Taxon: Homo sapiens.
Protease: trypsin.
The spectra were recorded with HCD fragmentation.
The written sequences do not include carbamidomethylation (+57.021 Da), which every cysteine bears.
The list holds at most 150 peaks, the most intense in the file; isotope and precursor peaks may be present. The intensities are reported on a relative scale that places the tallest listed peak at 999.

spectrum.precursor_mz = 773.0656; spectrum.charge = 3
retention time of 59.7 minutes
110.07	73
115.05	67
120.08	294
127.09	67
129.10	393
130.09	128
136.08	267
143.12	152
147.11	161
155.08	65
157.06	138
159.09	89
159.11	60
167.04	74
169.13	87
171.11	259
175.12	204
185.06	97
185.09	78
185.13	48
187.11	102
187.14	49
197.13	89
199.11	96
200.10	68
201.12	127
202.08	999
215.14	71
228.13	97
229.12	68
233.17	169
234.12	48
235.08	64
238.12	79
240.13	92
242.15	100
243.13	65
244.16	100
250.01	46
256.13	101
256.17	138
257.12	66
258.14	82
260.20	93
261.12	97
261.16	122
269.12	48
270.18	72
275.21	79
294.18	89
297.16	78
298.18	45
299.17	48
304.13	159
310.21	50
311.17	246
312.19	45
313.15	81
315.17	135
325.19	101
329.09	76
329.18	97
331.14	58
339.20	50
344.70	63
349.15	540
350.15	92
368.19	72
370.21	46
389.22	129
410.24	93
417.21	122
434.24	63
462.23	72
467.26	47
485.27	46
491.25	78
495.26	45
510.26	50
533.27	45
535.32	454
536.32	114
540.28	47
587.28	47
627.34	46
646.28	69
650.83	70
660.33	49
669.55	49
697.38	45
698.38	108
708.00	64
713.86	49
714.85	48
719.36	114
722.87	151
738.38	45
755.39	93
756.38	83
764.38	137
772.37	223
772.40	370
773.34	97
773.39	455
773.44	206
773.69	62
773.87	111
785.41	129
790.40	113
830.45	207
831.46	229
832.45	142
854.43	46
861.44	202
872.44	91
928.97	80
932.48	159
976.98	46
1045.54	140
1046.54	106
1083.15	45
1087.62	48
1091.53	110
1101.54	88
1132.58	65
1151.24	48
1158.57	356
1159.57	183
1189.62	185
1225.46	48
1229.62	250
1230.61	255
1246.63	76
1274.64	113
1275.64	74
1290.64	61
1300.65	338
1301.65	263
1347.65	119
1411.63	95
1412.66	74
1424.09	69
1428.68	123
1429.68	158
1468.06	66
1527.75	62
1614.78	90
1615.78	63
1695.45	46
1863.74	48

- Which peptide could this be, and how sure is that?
  - SNFIAAVSVQAAGTQSSYPYKK | 0.99

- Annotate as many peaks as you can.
  120.08 = imm F, 129.10 = y1-H2O, 130.09 = y1-NH3, 136.08 = imm Y, 147.11 = y1, 185.06 = b2-NH3, 200.10 = AAG internal, 202.08 = b2, 240.13 = AVS-H2O internal, 242.15 = AAV internal, 256.17 = IAA internal, 258.14 = AVS internal, 275.21 = y2, 297.16 = SVQ-H2O internal, 299.17 = VQA internal, 315.17 = SVQ internal, 329.18 = AAVS internal, 331.14 = b3-H2O, 349.15 = b3, 350.15 = b3 13C, 370.21 = VQAA internal, 389.22 = PYK internal, 434.24 = a4, 462.23 = b4, 533.27 = b5, 535.32 = y4, 536.32 = y4 13C, 587.28 = b6-NH3, 650.83 = y12²⁺, 698.38 = y5, 714.85 = y13²⁺, 755.39 = y14-H2O²⁺, 764.38 = y14²⁺, 785.41 = y6, 790.40 = b8, 854.43 = y7-H2O, 872.44 = y7, 1101.54 = y9, 1158.57 = y10, 1159.57 = y10 13C, 1229.62 = y11, 1230.61 = y11 13C, 1300.65 = y12, 1301.65 = y12 13C, 1428.68 = y13, 1429.68 = y13 13C, 1527.75 = y14, 1614.78 = y15, 1615.78 = y15 13C